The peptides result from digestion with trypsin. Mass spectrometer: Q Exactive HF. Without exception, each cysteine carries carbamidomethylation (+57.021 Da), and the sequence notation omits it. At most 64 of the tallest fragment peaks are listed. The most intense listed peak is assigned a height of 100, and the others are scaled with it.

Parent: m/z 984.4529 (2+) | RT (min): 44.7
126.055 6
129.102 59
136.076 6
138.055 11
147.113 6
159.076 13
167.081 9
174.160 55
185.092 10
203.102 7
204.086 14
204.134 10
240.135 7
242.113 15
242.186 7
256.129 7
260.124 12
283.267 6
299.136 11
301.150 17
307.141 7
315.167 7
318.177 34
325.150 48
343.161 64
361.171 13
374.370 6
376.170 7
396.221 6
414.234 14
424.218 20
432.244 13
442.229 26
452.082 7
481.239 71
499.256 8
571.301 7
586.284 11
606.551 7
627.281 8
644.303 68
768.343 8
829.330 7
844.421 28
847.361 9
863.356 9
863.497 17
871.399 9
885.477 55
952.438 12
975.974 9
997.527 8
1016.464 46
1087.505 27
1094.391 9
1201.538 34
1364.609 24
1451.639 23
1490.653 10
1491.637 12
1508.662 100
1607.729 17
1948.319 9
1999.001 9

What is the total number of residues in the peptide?
19 residues long.

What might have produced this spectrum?
SATTVGSYNAGDTVYYNGK [0.99]

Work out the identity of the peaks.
{"129.102": "y1-H2O", "136.076": "immonium Y", "147.113": "y1", "159.076": "b2", "185.092": "int. TT-H2O", "203.102": "int. TT", "204.134": "y2", "242.113": "b3-H2O", "260.124": "b3", "301.150": "y3-NH3", "318.177": "y3", "343.161": "b4-H2O", "361.171": "b4", "442.229": "b5-H2O", "481.239": "y4", "586.284": "b7-H2O", "627.281": "y5-NH3", "644.303": "y5", "844.421": "y7", "952.438": "b10", "1016.464": "y9", "1087.505": "y10", "1201.538": "y11", "1364.609": "y12", "1451.639": "y13", "1490.653": "y14-H2O", "1491.637": "y14-NH3", "1508.662": "y14", "1607.729": "y15"}